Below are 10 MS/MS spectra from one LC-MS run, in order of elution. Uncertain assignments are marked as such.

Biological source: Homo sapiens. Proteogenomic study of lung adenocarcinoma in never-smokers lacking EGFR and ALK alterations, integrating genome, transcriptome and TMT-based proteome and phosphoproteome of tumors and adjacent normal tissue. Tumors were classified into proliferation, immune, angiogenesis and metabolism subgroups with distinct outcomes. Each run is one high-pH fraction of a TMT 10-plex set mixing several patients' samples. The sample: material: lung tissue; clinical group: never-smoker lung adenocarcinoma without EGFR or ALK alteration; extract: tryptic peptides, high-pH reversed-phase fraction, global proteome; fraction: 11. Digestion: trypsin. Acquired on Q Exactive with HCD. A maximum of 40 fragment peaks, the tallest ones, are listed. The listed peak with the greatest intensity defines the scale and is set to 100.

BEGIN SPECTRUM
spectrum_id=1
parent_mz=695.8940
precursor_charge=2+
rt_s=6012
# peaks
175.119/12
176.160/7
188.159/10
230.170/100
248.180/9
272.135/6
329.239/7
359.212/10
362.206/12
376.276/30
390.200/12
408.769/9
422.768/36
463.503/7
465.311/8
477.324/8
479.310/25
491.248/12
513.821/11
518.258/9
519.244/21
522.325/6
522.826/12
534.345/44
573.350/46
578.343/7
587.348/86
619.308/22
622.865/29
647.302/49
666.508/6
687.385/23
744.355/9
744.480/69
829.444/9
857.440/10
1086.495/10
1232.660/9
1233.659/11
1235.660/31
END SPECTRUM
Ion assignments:
mz,ion
376.276,y1 +K(tmt)
477.324,y2 +T
534.345,y3 +G
744.480,y5 +PI
390.200,b1 +(tmt)-C(cam)
519.244,b2 +Q(deam)
647.302,b3 +Q
744.355,b4 +P
857.440,b5 +I
362.206,a1
491.248,a2
619.308,a3
829.444,a5
687.385,parent-NH3++
230.170,tag ion
Suggested sequence: (tmt)-C(cam)Q(deam)QPIGTK(tmt)
Est. probability: 75%
Other candidates: (tmt)-C(cam)QQ(deam)PIGTK(tmt) [25%]
These differ only in where the modification sits.
Organism: Homo sapiens; Neutral mass: 1389.773 Da

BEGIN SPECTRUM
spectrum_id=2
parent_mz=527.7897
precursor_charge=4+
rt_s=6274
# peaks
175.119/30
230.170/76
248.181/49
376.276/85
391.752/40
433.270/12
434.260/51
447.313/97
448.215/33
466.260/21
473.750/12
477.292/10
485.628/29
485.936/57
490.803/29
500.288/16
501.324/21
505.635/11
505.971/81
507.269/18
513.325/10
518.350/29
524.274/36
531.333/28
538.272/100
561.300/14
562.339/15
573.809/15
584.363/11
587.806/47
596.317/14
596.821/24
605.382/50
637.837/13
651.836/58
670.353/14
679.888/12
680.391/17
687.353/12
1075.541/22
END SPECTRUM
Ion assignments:
mz,ion
376.276,y1 +K(tmt)
447.313,y2 +A
518.350,y3 +A
605.382,y4 +S
473.750,b6++
1075.541,b7 +E
538.272,b7++
587.806,b8++ +V
651.836,b9++ +Q
687.353,b10++ +A
501.324,y3-NH3
230.170,tag ion
Suggested sequence: (tmt)-SRWETGEVQAQSAAK(tmt) at M+2
Est. probability: 99%
Formula: C85[13C]8H150N24[15N]2O29; Intensity explained: 46%; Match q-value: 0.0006; Organism: Homo sapiens; Neutral mass: 2107.130 Da (M+2 peak); Order not fixed by the main ion series: S1-G6

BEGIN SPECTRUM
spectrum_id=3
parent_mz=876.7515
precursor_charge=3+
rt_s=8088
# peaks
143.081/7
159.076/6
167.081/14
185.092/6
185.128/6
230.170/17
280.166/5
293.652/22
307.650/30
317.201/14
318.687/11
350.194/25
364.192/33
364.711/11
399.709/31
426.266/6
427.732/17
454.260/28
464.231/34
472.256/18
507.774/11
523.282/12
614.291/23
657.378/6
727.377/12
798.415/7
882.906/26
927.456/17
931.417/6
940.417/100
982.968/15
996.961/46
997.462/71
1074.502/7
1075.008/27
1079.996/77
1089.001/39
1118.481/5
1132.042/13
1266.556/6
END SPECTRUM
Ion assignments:
mz,ion
317.201,b1 +(tmt)-S
454.260,b2 +H
614.291,b3 +C(cam)
307.650,b3++
727.377,b4 +L
364.192,b4++
426.266,a2
230.170,tag ion
Suggested sequence: (tmt)-SHC(cam)LSEGATNPQISHSNSMQGR at M+1
Est. probability: 35%
Neutral mass: 2627.233 Da (M+1 peak)

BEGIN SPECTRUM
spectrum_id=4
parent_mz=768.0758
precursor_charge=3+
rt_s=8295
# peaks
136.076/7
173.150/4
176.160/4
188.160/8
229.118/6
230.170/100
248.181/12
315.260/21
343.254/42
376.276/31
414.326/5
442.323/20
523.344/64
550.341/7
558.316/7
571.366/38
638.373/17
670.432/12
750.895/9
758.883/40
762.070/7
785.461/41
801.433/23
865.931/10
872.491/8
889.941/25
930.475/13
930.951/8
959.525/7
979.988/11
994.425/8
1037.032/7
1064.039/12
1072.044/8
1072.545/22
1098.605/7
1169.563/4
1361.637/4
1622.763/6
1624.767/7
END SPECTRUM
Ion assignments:
mz,ion
376.276,y1 +K(tmt)
523.344,y2 +F
638.373,y3 +D
801.433,y4 +Y
930.475,y5 +E
758.883,y10++
865.931,y12++ +VD
979.988,y14++ +VE
343.254,b1 +(tmt)-L
442.323,b2 +V
571.366,b3 +E
670.432,b4 +V
785.461,b5 +D
872.491,b6 +S
959.525,b7 +S
558.316,b8++ +R
750.895,b11++ +QQE
889.941,b13++ +YD
1169.563,y7-NH3
1098.605,b8-NH3
315.260,a1
414.326,a2
762.070,parent-NH3+++
229.118,VE internal
136.076,imm. Y
230.170,tag ion
Suggested sequence: (tmt)-LVEVDSSRQQEYDFK(tmt) at M+1
Est. probability: 99%
Formula: C96[13C]8H163N23[15N]2O33; Intensity explained: 83%; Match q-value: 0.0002; Organism: Homo sapiens; Neutral mass: 2301.206 Da (M+1 peak); Order not fixed by the main ion series: none

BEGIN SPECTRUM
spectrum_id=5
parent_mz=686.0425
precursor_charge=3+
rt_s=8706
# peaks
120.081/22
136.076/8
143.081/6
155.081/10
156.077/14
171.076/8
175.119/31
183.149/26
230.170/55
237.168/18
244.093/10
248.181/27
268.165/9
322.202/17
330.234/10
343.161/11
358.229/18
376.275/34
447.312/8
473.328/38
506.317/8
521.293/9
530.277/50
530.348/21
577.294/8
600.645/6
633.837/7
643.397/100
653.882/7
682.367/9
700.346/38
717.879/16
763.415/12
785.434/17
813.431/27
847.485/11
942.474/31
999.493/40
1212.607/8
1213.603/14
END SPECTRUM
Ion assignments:
mz,ion
376.275,y1 +K(tmt)
473.328,y2 +P
237.168,y2++
530.348,y3 +G
643.397,y4 +P(ox)
322.202,y4++
847.485,y6 +GF
358.229,b1 +(tmt)-Q
530.277,b3 +GD
700.346,b5 +P(ox)G
813.431,b6 +I
942.474,b7 +E
999.493,b8 +G
330.234,a1
785.434,a6
143.081,P(ox)G-CO internal
155.081,GP internal
171.076,P(ox)G internal
268.165,GPI internal
120.081,imm. F
230.170,tag ion
Suggested sequence: (tmt)-QGDP(ox)GIEGPIGFP(ox)GPK(tmt)
Est. probability: 75%
Neutral mass: 2055.106 Da

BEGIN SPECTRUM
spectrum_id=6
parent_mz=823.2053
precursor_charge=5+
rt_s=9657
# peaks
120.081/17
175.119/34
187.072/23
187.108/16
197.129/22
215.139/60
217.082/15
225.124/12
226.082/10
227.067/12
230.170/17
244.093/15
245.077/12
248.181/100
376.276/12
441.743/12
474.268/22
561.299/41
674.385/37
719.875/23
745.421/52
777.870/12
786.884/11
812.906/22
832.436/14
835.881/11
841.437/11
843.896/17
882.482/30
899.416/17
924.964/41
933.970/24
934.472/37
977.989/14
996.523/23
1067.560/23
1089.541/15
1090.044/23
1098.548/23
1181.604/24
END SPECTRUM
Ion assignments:
mz,ion
175.119,y1 +R
474.268,y4 +GLE
561.299,y5 +S
674.385,y6 +L
745.421,y7 +A
882.482,y8 +H
441.743,y8++
996.523,y9 +N
1067.560,y10 +A
1181.604,y11 +N
843.896,y15++
719.875,b11++
933.970,b15++
1098.548,b18++ +LTD
777.870,y14-NH3++
899.416,y16-NH3++
924.964,b15-H2O++
1089.541,b18-H2O++
1090.044,b18-NH3++
187.072,GE internal
197.129,LT-H2O internal
215.139,LT internal
217.082,TD internal
227.067,DE-H2O internal
244.093,QD internal
245.077,DE internal
120.081,imm. F
230.170,tag ion
934.472,b15++ isotope
Suggested sequence: (tmt)-EIGEATEHLTQLEADLTDVQDENFNANHALSGLER at M+3
Est. probability: 85%
Formula: C171[13C]4H275N48[15N]O65; Intensity explained: 76%; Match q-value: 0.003; Organism: Homo sapiens; Neutral mass: 4110.990 Da (M+3 peak); Order not fixed by the main ion series: E1-Q11, L12-D15, L16-D18, V19-Q20, D21-F24, G32-E34

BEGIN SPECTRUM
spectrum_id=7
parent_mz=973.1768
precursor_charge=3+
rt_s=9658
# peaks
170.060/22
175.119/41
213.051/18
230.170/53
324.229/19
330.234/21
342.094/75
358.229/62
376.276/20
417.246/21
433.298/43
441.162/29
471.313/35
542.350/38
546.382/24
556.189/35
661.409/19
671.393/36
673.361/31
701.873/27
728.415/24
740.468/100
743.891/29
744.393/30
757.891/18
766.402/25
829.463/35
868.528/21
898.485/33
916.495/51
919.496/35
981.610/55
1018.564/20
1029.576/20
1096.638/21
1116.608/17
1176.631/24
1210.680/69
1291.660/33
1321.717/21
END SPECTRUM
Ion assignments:
mz,ion
175.119,y1 +R
417.246,y3 +IE
740.468,y6 +PLL
868.528,y7 +Q
981.610,y8 +L
1096.638,y9 +D
1210.680,y10 +N
358.229,b1 +(tmt)-Q
471.313,b2 +I
542.350,b3 +A
671.393,b4 +E
728.415,b5 +G
829.463,b6 +T
916.495,b7 +S
1029.576,b8 +I
1116.608,b9 +S
1321.717,y11-NH3
898.485,b7-H2O
330.234,a1
324.229,PLL internal
230.170,tag ion
Suggested sequence: (tmt)-QIAEGTSISEM(ox)WQNDLQPLLIER at M+1
Est. probability: 80%
Other candidates: (tmt)-QIAEGTSISEMW(ox)QNDLQPLLIER at M+1 [5%]
These differ only in where the modification sits.
Organism: Homo sapiens; Neutral mass: 2916.509 Da (M+1 peak)

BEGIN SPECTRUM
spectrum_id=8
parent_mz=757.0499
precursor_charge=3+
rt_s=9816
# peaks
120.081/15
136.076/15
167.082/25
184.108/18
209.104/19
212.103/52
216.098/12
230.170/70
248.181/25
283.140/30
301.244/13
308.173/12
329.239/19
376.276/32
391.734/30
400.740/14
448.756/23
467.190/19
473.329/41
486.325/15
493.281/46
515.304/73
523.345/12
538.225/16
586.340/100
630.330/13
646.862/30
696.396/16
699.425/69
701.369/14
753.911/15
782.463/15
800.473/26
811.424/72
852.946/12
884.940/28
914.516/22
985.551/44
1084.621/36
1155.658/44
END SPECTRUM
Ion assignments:
mz,ion
329.239,b1 +(tmt)-V
515.304,b3 +AD
586.340,b4 +A
699.425,b5 +L
800.473,b6 +T
914.516,b7 +N
985.551,b8 +A
1084.621,b9 +V
1155.658,b10 +A
646.862,b11++ +H
696.396,b12++ +V
753.911,b13++ +D
811.424,b14++ +D
884.940,b15++ +M(ox)
782.463,b6-H2O
301.244,a1
184.108,PN-CO internal
209.104,AH internal
212.103,PN internal
216.098,TN internal
283.140,PNA internal
308.173,VAH internal
467.190,HVDD internal
230.170,tag ion
Suggested sequence: (tmt)-VADALTNAVAHVDDM(ox)PNALS
Est. probability: 98%
Formula: C93[13C]4H158N25[15N]O34S; Error: +0.9 ppm; Intensity explained: 71%; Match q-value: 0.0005; Organism: Homo sapiens; Neutral mass: 2268.128 Da; Specificity: one end was not made by the enzyme; Order not fixed by the main ion series: A2-D3, P16-S20

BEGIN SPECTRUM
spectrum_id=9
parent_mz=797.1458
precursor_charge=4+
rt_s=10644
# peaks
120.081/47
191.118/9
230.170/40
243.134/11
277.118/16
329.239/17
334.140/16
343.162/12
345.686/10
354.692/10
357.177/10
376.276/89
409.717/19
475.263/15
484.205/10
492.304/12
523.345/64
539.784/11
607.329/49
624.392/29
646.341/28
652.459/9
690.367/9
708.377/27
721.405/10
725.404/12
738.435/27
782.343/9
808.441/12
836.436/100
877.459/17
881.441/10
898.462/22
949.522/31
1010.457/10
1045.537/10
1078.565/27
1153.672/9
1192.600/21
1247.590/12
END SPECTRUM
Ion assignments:
mz,ion
376.276,y1 +K(tmt)
523.345,y2 +F
624.392,y3 +T
738.435,y4 +N
898.462,y5 +C(cam)
1045.537,y6 +F
1247.590,y8 +SD
329.239,b1 +(tmt)-V
492.304,b2 +Y
607.329,b3 +D
708.377,b4 +T
836.436,b5 +Q
949.522,b6 +L
1078.565,b7 +E
1192.600,b8 +N
721.405,y4-NH3
881.441,y5-NH3
690.367,b4-H2O
808.441,a5
243.134,LE internal
277.118,FE internal
334.140,FEG internal
343.162,ENV internal
357.177,LEN internal
120.081,imm. F
230.170,tag ion
Suggested sequence: (tmt)-VYDTQLENVEAFEGLSDFC(cam)NTFK(tmt) at M+1
Est. probability: 99%
Formula: C137[13C]8H216N30[15N]2O46S; Intensity explained: 80%; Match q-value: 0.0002; Organism: Homo sapiens; Neutral mass: 3184.554 Da (M+1 peak); Order not fixed by the main ion series: V9-L15, S16-D17

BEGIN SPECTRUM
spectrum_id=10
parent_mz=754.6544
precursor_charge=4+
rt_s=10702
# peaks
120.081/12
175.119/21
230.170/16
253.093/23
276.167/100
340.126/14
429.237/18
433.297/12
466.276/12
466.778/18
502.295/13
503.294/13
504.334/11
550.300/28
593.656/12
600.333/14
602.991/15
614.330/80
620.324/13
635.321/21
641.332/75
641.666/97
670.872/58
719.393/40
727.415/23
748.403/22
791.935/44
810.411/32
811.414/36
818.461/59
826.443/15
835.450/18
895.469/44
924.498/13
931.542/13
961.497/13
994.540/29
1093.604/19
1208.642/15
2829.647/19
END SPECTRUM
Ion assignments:
mz,ion
175.119,y1 +R
276.167,y2 +T
635.321,y5 +LMD
748.403,y6 +L
895.469,y7 +F
994.540,y8 +V
1093.604,y9 +V
1208.642,y10 +D
429.237,b5++
550.300,b7++ +LE
614.330,b8++ +Q
670.872,b9++ +L
727.415,b10++ +I
791.935,b11++ +E
835.450,b12++ +S
602.991,b13+++ +H
961.497,b14++ +D
641.332,b14+++
826.443,b12-H2O++
253.093,HD internal
340.126,SHD internal
120.081,imm. F
230.170,tag ion
641.666,b14+++ isotope
Suggested sequence: (tmt)-RDVEQLEQLIESHDVVFLLMDTR at M+1
Est. probability: 99%
Formula: C129[13C]4H217N34[15N]O42S; Intensity explained: 71%; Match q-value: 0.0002; Organism: Homo sapiens; Neutral mass: 3014.588 Da (M+1 peak); Order not fixed by the main ion series: R1-Q5, L6-E7, L19-D21